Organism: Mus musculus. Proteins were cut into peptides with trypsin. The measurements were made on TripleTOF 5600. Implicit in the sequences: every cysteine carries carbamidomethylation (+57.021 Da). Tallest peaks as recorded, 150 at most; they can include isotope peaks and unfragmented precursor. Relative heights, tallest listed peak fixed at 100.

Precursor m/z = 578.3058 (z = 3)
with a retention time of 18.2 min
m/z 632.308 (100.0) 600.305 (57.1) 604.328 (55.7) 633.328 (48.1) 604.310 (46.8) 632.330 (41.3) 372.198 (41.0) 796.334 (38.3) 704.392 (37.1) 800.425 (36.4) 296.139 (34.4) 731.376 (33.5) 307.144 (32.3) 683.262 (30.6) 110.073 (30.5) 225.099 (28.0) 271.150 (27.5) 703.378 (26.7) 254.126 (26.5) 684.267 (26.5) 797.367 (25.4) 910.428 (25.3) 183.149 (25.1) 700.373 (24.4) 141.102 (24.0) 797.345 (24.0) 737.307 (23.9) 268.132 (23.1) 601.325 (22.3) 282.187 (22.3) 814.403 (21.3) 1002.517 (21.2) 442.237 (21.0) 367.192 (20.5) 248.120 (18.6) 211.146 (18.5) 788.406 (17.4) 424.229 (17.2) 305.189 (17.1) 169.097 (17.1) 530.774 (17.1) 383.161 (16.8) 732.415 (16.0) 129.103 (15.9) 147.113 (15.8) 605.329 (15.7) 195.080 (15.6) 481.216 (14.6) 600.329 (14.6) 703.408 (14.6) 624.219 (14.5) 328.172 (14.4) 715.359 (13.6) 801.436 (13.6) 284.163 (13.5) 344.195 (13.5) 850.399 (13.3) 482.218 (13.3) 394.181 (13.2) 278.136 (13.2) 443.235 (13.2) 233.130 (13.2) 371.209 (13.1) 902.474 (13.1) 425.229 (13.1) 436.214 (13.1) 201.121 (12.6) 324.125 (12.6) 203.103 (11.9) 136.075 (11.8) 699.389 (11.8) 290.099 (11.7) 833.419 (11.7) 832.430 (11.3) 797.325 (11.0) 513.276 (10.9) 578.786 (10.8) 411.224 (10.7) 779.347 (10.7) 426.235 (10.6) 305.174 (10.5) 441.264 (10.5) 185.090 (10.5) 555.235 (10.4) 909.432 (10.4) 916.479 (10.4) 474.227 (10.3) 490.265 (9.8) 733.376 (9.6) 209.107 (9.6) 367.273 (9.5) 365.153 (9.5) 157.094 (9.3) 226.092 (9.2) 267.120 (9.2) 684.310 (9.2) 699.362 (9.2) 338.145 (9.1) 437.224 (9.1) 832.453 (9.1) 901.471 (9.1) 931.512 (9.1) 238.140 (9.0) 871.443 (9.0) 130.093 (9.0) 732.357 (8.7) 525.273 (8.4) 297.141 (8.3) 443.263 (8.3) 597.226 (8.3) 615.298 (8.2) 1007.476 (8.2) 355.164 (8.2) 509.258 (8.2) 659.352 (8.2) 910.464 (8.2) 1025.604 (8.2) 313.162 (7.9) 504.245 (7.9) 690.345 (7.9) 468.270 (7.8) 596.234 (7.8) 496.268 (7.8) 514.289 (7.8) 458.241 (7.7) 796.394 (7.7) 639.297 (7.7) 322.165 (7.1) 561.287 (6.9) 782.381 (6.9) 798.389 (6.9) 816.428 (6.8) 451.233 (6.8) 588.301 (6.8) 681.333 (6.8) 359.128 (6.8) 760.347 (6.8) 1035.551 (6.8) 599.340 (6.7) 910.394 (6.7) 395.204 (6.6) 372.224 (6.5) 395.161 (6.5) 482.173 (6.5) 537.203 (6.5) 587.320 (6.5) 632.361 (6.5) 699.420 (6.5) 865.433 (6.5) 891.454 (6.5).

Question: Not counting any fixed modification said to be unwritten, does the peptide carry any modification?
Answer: Negative.

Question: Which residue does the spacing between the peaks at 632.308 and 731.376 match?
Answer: The distance between the peaks is 99.068, which fits the residue mass of valine (V), 99.068.

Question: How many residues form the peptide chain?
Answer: 16 amino acid residues.

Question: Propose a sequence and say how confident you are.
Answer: NRTPYVTTTVSAHSAK
Estimated probability: 99%

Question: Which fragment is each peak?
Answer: H immonium (110.073) | y1-H2O (129.103) | Y immonium (136.075) | y1 (147.113) | y2-NH3 (201.121) | b2-NH3 (254.126) | b2 (271.150) | b3 (372.198) | internal VSAH (395.204) | y4-H2O (424.229) | y4 (442.237) | y9²⁺ (451.233) | b8-H2O²⁺ (458.241) | b9-NH3²⁺ (509.258) | y5 (513.276) | y6 (600.305) | b5 (632.308) | b6 (731.376) | y8 (800.425) | b7 (832.430) | y9 (901.471) | y10 (1002.517)

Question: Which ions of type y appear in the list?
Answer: y1, y4, y5, y6, y8, y9 and y10.